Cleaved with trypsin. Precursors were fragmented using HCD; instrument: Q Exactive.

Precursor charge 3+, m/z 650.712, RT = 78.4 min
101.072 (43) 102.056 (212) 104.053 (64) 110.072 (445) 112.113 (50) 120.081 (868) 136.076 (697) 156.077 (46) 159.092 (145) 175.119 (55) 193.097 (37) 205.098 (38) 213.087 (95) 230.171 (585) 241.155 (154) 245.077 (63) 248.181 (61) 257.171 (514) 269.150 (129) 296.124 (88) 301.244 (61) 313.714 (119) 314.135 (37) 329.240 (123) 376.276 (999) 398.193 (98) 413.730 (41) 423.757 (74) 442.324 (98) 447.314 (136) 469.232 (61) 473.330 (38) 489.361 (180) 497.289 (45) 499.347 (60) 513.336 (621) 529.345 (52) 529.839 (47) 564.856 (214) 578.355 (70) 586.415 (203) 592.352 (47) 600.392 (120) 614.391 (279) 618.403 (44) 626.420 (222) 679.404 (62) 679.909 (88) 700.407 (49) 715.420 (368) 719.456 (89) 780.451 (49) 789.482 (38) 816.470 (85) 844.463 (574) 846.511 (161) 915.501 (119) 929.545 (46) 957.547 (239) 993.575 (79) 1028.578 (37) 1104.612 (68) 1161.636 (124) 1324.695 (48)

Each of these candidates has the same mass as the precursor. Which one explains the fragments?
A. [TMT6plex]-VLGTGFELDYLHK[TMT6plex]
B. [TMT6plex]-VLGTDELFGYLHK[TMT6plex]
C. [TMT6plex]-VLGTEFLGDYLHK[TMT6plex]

[TMT6plex]-VLGTDELFGYLHK[TMT6plex], option B.

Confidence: very high
Ions assigned: y1 +K[TMT6plex] = 376.276 | y2 +H = 513.336 | y2 2+ = 257.171 | y3 +L = 626.420 | y3 2+ = 313.714 | y4 +Y = 789.482 | y5 +G = 846.511 | y5 2+ = 423.757 | y6 +F = 993.575 | y6 2+ = 497.289 | b1 +[TMT6plex]-V = 329.240 | b2 +L = 442.324 | b3 +G = 499.347 | b4 +T = 600.392 | b5 +D = 715.420 | b6 +E = 844.463 | b7 +L = 957.547 | b8 +F = 1104.612 | b9 +G = 1161.636 | b10 +Y = 1324.695 | a1 = 301.244 | a6 = 816.470 | internal-FG = 205.098 | internal-DE = 245.077 | imm E = 102.056 | imm H = 110.072 | imm F = 120.081 | imm Y = 136.076 | tag ion = 230.171